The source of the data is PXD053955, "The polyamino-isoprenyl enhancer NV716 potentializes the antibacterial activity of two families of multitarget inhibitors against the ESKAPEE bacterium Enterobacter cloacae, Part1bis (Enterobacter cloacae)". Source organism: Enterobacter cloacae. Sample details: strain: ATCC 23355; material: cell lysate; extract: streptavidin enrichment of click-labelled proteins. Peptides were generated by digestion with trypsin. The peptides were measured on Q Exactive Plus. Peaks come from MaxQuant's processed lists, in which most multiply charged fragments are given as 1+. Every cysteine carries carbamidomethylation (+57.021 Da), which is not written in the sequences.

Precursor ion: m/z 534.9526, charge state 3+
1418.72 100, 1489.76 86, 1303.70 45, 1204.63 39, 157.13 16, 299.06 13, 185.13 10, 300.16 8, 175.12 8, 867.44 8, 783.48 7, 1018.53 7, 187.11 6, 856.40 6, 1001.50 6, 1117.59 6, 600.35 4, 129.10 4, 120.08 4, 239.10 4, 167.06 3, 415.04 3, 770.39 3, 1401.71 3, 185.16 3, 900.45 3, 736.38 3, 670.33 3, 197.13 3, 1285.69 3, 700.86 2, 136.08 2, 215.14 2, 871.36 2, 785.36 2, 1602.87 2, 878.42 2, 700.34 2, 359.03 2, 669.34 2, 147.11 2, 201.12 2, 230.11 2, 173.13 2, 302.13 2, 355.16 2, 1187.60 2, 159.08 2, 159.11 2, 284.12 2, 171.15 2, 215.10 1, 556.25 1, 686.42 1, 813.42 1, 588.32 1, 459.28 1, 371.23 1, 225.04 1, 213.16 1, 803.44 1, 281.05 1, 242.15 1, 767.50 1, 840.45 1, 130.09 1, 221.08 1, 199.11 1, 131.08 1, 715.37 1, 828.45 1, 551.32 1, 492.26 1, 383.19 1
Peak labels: [(175.12, "y1 +R"), (459.28, "y3 +QR"), (588.32, "y4 +E"), (1018.53, "y8"), (1117.59, "y9 +V"), (1204.63, "y10 +S"), (1303.70, "y11 +V"), (1418.72, "y12 +D"), (1489.76, "y13 +A"), (185.13, "b2 +IA"), (300.16, "b3 +D"), (700.34, "y5-17"), (813.42, "y6-17"), (900.45, "y7-17"), (1001.50, "y8-17"), (1187.60, "y10-17"), (1285.69, "y11-18"), (1401.71, "y12-17"), (700.86, "y12-18^2"), (736.38, "y13-18^2"), (157.13, "a2"), (159.11, "VS-28 internal"), (173.13, "VT-28 internal"), (187.11, "VS internal"), (201.12, "VT internal"), (215.10, "DV internal"), (284.12, "DVS-18 internal"), (302.13, "DVS internal")]
Best candidate: IADVSVTSLEEQRR
Chance of being right: 50%
Alternative assignments: IADVSVTSIEEQRR, probability 50%
Precursor neutral mass: 1601.836 Da